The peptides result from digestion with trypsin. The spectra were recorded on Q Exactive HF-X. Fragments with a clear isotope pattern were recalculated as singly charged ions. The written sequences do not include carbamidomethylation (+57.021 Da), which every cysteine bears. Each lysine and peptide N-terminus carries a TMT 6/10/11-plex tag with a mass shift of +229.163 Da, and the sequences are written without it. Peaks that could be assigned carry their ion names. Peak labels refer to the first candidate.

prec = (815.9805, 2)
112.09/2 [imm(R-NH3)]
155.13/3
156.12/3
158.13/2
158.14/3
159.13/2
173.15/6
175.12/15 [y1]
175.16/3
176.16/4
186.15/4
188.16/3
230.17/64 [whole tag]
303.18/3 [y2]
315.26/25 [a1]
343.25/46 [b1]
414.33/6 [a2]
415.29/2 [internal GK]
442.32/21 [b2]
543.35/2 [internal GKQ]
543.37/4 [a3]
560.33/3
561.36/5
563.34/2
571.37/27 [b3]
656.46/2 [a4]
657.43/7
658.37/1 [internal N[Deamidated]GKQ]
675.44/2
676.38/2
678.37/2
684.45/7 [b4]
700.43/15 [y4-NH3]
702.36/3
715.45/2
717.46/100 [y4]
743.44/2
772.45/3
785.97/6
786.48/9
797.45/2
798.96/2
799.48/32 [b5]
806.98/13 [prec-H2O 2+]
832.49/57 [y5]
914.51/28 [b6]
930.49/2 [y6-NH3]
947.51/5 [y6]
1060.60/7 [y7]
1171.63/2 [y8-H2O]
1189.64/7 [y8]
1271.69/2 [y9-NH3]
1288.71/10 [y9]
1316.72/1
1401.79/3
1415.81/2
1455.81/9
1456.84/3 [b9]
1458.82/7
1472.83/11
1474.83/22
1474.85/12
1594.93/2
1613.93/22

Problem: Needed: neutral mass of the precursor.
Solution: By the relation M = (m/z − 1.00728) × 2, M is 1629.946 Da.

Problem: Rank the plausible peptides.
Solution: LVEIDN[Deamidated]GKQR
Confidence: secure, 99%